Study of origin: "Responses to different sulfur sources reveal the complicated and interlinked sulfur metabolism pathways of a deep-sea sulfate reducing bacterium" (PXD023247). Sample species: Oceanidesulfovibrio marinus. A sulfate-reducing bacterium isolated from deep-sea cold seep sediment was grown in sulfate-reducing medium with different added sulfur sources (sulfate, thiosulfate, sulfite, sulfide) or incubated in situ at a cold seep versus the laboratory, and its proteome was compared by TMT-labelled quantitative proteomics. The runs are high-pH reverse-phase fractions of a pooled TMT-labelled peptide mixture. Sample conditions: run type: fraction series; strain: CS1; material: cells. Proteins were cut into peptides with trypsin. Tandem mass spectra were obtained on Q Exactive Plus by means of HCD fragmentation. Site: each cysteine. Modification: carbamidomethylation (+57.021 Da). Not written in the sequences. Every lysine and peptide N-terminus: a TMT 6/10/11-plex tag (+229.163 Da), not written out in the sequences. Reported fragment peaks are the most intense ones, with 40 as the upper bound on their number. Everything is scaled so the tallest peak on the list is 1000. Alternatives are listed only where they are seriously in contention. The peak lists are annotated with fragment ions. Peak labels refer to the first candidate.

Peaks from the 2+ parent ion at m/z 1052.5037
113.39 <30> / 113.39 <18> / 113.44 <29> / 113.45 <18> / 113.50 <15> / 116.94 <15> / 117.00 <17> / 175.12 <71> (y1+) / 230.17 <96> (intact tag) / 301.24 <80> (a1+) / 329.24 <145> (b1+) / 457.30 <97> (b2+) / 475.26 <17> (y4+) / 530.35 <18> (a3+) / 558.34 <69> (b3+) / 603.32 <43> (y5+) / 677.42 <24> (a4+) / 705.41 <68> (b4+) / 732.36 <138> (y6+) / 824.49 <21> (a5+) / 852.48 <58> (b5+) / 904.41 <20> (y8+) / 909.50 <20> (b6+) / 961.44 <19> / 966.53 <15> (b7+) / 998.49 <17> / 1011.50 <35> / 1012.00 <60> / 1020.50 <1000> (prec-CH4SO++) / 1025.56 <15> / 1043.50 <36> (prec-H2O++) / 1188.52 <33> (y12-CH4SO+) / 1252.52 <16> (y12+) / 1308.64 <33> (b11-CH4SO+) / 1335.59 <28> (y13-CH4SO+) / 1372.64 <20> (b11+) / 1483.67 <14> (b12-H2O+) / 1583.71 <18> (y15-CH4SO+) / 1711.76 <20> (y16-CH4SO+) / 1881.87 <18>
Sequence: VQTFFGGSM(ox)GDEQSNVR (very strong, 99%)
PTMs: oxidation on M9 | Formula: C86[13C]4H139N24[15N]O31S | Calculated mass: 2102.9894 Da | Mass error: +1.6 ppm | Explained intensity: 88% | Measured neutral mass: 2102.993 Da | Residues whose order the peaks leave open: S8-M9, G10-D11, S14-V16